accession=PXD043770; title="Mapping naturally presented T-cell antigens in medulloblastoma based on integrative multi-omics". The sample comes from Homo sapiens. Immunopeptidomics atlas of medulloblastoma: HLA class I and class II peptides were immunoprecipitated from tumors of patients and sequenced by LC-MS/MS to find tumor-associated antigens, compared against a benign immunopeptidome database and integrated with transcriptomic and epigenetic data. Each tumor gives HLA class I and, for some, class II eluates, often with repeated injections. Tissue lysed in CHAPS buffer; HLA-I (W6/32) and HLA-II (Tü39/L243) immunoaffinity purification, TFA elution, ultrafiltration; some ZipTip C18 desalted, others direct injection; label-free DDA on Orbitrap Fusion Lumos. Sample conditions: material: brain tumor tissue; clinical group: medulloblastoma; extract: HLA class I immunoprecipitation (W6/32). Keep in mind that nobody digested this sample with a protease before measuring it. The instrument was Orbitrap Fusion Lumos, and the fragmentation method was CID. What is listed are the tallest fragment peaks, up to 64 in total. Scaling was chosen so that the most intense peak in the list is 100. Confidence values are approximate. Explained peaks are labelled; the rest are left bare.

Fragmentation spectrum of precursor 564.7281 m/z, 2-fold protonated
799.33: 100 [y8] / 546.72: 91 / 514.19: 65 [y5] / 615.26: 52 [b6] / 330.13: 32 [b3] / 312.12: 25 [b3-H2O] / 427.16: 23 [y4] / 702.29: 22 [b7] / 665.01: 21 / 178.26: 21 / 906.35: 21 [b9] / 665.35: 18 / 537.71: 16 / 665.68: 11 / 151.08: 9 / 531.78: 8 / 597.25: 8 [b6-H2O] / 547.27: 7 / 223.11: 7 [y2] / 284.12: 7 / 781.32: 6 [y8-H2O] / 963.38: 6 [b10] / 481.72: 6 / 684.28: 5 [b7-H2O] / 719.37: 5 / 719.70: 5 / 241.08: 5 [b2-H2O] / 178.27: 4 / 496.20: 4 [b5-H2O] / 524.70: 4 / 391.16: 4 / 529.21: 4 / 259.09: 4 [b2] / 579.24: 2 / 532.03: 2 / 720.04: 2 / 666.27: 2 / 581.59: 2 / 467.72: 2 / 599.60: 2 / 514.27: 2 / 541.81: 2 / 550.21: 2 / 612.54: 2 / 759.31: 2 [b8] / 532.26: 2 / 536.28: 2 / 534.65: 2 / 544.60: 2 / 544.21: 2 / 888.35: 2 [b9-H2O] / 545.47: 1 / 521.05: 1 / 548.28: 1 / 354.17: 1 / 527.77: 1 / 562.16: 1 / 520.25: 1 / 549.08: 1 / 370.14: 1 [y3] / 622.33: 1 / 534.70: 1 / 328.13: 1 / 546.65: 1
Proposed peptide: EEAPSTSGM[+15.9949]GF [0.99]
Molecular formula: C46H69N11O20S
Error: -2.2 ppm
Matched intensity: 57%
Bond coverage: 7 of 10
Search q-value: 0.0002
From protein: Splicing regulator SDE2 (SDE2, Q6IQ49)
Organism: Homo sapiens
Order taken from the database: P4-T6